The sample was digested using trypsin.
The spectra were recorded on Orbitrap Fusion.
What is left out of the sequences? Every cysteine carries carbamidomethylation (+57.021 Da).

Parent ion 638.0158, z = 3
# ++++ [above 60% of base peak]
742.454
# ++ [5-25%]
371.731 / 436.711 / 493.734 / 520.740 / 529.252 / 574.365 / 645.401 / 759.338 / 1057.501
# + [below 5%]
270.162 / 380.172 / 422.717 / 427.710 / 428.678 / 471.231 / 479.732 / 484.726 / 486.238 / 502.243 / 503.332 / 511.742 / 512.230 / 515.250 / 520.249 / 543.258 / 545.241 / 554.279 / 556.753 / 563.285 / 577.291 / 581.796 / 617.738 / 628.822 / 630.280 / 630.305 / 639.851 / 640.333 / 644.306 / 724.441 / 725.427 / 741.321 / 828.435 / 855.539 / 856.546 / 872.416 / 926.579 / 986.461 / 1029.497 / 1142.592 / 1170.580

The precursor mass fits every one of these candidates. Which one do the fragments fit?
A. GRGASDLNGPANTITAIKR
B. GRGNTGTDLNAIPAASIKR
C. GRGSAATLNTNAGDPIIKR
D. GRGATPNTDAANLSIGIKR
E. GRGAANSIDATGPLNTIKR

B (GRGNTGTDLNAIPAASIKR). Matches (b and y ions) = 0 for A, 19 for B, 1 for C, 1 for D and 0 for E.

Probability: 99%
Fragment matches:
y(7) 742.454
b(11)(2+) 529.252
b(8) 759.338
b(11) 1057.501
y(7)(2+) 371.731
b(11)-17(2+) 520.740
y(5) 574.365
y(6) 645.401
b(10)(2+) 493.734
b(9)(2+) 436.711
b(10)-18(2+) 484.726
b(9) 872.416
b(8)(2+) 380.172
b(10) 986.461
b(5) 486.238
b(11)-18(2+) 520.249
a(12) 1142.592
b(6) 543.258
y(9) 926.579
b(12) 1170.580
b(9)-18(2+) 427.710
b(7) 644.306
y(7)-18 724.441
y(7)-17 725.427
y(8) 855.539
y(4) 503.332
b(8)-18 741.321
a(11) 1029.497